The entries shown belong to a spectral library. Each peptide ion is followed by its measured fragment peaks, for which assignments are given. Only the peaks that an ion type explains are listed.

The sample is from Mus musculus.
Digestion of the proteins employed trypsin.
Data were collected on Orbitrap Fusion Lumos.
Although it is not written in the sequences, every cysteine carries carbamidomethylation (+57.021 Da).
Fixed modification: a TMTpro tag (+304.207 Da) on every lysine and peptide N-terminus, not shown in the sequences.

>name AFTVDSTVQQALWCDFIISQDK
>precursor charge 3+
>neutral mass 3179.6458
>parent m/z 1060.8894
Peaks
120.080 / 34 <Imm-F>, 157.133 / 7 <int(AL-CO)>, 159.091 / 32 <Imm-W>, 183.112 / 8 <int(TV-H2O)>,
185.128 / 5 <int(AL)>, 200.102 / 9 <int(QA)>, 201.123 / 10 <int(TV)>, 228.133 / 16 <int(VQ)>,
235.107 / 6 <int(DF-CO)>, 244.092 / 7 <int(QD)>, 257.124 / 25 <int(QQ)>, 263.102 / 9 <int(DF)>,
276.064 / 16 <int(CD)>, 300.170 / 9 <int(LW)>, 305.214 / 35 <whole tag>, 313.187 / 8 <int(QAL)>,
328.161 / 19 <int(QQA)>, 347.116 / 8 <int(WC)>, 348.255 / 13 <a1>, 376.251 / 36 <b1>,
423.133 / 29 <int(CDF)>, 451.319 / 97 <y1>, 462.143 / 16 <int(WCD)>, 523.319 / 31 <b2>,
536.216 / 6 <int(CDFI)>, 566.345 / 38 <y2>, 606.355 / 9 <b3-H2O>, 624.366 / 64 <b3>,
677.379 / 9 <y3-NH3>, 694.404 / 26 <y3>, 705.424 / 10 <b4-H2O>, 723.435 / 42 <b4>,
781.435 / 90 <y4>, 838.461 / 91 <b5>, 894.519 / 59 <y5>, 907.482 / 21 <b6-H2O>,
925.493 / 36 <b6>, 964.503 / 6 <y13^2>, 1007.603 / 18 <y6>, 1008.529 / 100 <b7-H2O>,
1026.540 / 64 <b7>, 1097.615 / 7 <a8>, 1107.597 / 77 <b8-H2O>, 1125.607 / 54 <b8>,
1253.665 / 34 <b9>, 1381.725 / 35 <b10>, 1452.762 / 73 <b11>
Certainty: near certain, 99%

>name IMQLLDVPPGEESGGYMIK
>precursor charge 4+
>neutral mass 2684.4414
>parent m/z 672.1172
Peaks
136.075 / 31 <Imm-Y>, 155.081 / 5 <int(PG)>, 169.133 / 4 <int(VP-CO)>, 197.128 / 6 <int(VP)>,
199.180 / 4 <int(LL-CO)>, 201.123 / 4 <int(LD-CO)>, 227.175 / 3 <int(LL)>, 229.117 / 4 <int(LD)>,
284.123 / 8 <int(PGE)>, 305.214 / 20 <whole tag>, 342.202 / 5 <int(LLD)>, 381.176 / 13 <int(PPGE)>,
390.303 / 12 <a1>, 413.166 / 6 <int(PGEE)>, 418.298 / 47 <b1>, 451.319 / 100 <y1>,
510.218 / 11 <int(PPGEE)>, 546.393 / 4 <y2-H2O>, 549.338 / 33 <b2>, 564.403 / 40 <y2>,
649.401 / 6 <a3>, 677.396 / 71 <b3>, 695.444 / 10 <y3>, 773.452 / 4 <b4-NH3>,
790.480 / 31 <b4>, 825.427 / 9 <y13-H2O^2>, 903.563 / 6 <b5>, 1018.590 / 45 <b6>,
1117.658 / 8 <b7>, 1471.739 / 3 <y11>, 1568.792 / 9 <y12>
Certainty: near certain, 99%

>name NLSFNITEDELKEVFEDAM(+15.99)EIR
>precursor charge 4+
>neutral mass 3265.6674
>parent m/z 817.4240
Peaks
120.080 / 40 <Imm-F>, 175.118 / 11 <y1>, 197.128 / 4 <int(IT-H2O)>, 200.139 / 4 <int(NI-CO)>,
203.102 / 3 <int(TE-CO)>, 215.138 / 3 <int(IT)>, 227.066 / 3 <int(ED-H2O)>, 228.133 / 3 <int(NI)>,
231.097 / 4 <int(TE)>, 245.076 / 6 <int(ED)>, 262.118 / 12 <int(FN)>, 288.202 / 16 <y2>,
305.214 / 19 <whole tag>, 346.124 / 8 <int(TED)>, 417.245 / 4 <y3>, 419.256 / 26 <b1>,
475.166 / 4 <int(TEDE)>, 500.281 / 3 <y4-CH4SO>, 504.345 / 6 <a2>, 532.340 / 32 <b2>,
546.392 / 5 <int(LK)>, 562.351 / 12 <int(KE)>, 571.318 / 27 <y5-CH4SO>, 591.377 / 4 <a3>,
601.361 / 43 <b3-H2O>, 619.372 / 69 <b3>, 635.316 / 10 <y5>, 661.419 / 3 <int(KEV)>,
675.434 / 12 <int(ELK)>, 686.344 / 14 <y6-CH4SO>, 738.445 / 9 <a4>, 748.429 / 10 <b4-H2O>,
750.343 / 7 <y6>, 766.440 / 36 <b4>, 790.461 / 7 <int(DELK)>, 804.476 / 4 <int(ELKE)>,
815.387 / 14 <y7-CH4SO>, 852.487 / 8 <a5>, 862.471 / 4 <b5-H2O>, 879.384 / 8 <y7>,
880.482 / 100 <b5>, 962.455 / 58 <y8-CH4SO>, 965.571 / 4 <a6>, 993.565 / 34 <b6>,
1026.452 / 32 <y8>, 1061.523 / 15 <y9-CH4SO>, 1077.590 / 9 <b7-NH3>, 1094.611 / 11 <b7>,
1125.521 / 7 <y9>, 1190.565 / 15 <y10-CH4SO>, 1254.564 / 6 <y10>, 1321.660 / 4 <b9-NH3>,
1338.682 / 3 <b9>, 1467.737 / 6 <b10>, 1622.866 / 11 <y11-CH4SO>, 1686.862 / 5 <y11>,
1735.948 / 5 <y12-CH4SO>, 1799.943 / 3 <y12>, 1864.991 / 5 <y13-CH4SO>, 1928.990 / 3 <y13>,
1980.016 / 8 <y14-CH4SO>, 2044.013 / 5 <y14>, 2109.062 / 8 <y15-CH4SO>, 2142.156 / 6 <b13>,
2173.058 / 5 <y15>, 2210.106 / 20 <y16-CH4SO>, 2274.105 / 8 <y16>
Certainty: near certain, 99%

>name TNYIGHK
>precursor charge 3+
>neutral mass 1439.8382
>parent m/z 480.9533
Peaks
110.071 / 50 <Imm-H>, 136.075 / 70 <Imm-Y>, 167.092 / 8 <int(GH-CO)>, 195.087 / 10 <int(GH)>,
305.214 / 41 <whole tag>, 323.203 / 7 <y3^2>, 378.266 / 3 <a1>, 406.261 / 23 <b1>,
451.319 / 86 <y1>, 492.309 / 12 <a2>, 502.294 / 9 <b2-H2O>, 520.304 / 100 <b2>,
588.378 / 30 <y2>, 645.399 / 33 <y3>, 655.372 / 43 <a3>, 683.367 / 51 <b3>,
758.484 / 3 <y4>, 768.455 / 3 <a4>, 796.450 / 7 <b4>, 853.471 / 10 <b5>
Certainty: near certain, 99%

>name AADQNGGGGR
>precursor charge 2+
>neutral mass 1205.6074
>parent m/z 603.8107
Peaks
112.087 / 9 <Imm-R-NH3>, 158.092 / 22 <y1-NH3>, 175.118 / 42 <y1>, 215.113 / 8 <y2-NH3>,
272.135 / 7 <y3-NH3>, 305.213 / 19 <whole tag>, 329.156 / 6 <y4-NH3>, 346.183 / 5 <y4>,
348.256 / 8 <a1>, 376.251 / 23 <b1>, 386.179 / 7 <y5-NH3>, 403.204 / 11 <y5>,
447.287 / 8 <b2>, 500.220 / 14 <y6-NH3>, 517.244 / 5 <y6>, 562.314 / 23 <b3>,
628.278 / 20 <y7-NH3>, 645.305 / 100 <y7>, 690.373 / 10 <b4>, 743.307 / 5 <y8-NH3>,
760.333 / 8 <y8>, 804.414 / 5 <b5>, 831.369 / 10 <y9>
Certainty: near certain, 99%